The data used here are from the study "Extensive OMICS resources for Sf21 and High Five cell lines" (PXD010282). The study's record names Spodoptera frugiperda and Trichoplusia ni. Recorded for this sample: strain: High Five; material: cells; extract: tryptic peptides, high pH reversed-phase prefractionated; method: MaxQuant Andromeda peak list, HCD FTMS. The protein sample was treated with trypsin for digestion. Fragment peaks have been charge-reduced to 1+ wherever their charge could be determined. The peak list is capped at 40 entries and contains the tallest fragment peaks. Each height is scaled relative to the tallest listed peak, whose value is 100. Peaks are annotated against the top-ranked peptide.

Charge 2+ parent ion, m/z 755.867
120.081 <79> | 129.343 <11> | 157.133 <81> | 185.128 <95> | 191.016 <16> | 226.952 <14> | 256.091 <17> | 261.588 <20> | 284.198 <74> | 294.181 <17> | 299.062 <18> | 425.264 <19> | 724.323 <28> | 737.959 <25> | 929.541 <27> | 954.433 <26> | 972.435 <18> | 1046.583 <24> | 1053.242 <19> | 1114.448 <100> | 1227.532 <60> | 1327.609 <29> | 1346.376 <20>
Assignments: 294.181 y2; 724.323 y5; 954.433 y7; 1114.448 y8; 1227.532 y9; 185.128 b2; 284.198 b3; 157.133 a2; 120.081 immonium F
Best candidate: AIVLC(cam)TEWDEFK
Confidence: 0.99
PTMs: carbamidomethylation on C5
Formula: C69H103N15O21S
Calculated monoisotopic mass: 1509.7174 Da
Measured neutral mass: 1509.719 Da
Termini: one end was not made by the enzyme